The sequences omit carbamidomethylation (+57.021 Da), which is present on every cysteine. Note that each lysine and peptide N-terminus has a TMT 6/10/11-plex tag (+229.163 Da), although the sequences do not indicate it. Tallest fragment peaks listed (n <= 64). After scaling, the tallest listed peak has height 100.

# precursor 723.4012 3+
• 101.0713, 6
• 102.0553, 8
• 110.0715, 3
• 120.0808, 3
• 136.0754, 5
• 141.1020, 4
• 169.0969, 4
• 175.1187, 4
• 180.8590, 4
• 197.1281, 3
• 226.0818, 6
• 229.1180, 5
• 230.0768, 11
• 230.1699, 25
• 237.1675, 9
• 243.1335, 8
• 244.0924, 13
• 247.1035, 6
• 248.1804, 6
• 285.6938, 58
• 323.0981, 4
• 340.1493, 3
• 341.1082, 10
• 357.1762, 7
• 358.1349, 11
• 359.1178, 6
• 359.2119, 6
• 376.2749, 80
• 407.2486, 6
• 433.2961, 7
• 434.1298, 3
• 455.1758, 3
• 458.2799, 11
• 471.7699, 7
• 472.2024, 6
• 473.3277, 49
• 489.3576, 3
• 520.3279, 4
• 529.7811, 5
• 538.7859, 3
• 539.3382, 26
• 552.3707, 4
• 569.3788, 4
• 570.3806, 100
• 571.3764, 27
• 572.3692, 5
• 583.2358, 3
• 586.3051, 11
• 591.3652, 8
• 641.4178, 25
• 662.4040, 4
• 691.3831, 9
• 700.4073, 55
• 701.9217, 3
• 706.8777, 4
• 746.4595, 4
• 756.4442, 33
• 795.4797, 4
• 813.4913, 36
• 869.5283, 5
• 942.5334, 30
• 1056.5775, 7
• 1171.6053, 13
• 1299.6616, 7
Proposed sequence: EVLELENDQIDAPPK
Assignment confidence: 0.99
Modified residues: only the fixed ones | Monoisotopic mass: 2167.1778 Da | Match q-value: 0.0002 | Species: Oceanidesulfovibrio marinus | Measured neutral mass: 2167.182 Da | Stretches of unproven order: L3-E4
Peak assignments: y1 +K = 376.27, y2 +P = 473.33, y2 2+ = 237.17, y3 +P = 570.38, y3 2+ = 285.69, y4 +A = 641.42, y5 +D = 756.44, y6 +I = 869.53, b1 +E = 359.21, b2 +V = 458.28, b4 +LE = 700.41, b5 +L = 813.49, b6 +E = 942.53, b7 +N = 1056.58, b8 +D = 1171.61, b9 +Q = 1299.66, y3-H2O = 552.37, b5-H2O = 795.48, int(AP-CO) = 141.10, int(AP) = 169.10, int(EN-H2O) = 226.08, int(ID) = 229.12, int(ND) = 230.08, int(LE) = 243.13, int(EN) = 244.09, int(END-H2O) = 341.11, int(LEN) = 357.18, int(NDQ) = 358.13, int(END) = 359.12, int(LEND) = 472.20, imm Q = 101.07, imm E = 102.06, intact tag = 230.17

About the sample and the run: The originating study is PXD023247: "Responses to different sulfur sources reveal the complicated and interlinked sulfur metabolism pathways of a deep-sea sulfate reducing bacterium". The sample was taken from Oceanidesulfovibrio marinus. Recorded for this sample: run type: fraction series; strain: CS1; material: cells. The protease here was trypsin. Setup: Q Exactive Plus, HCD.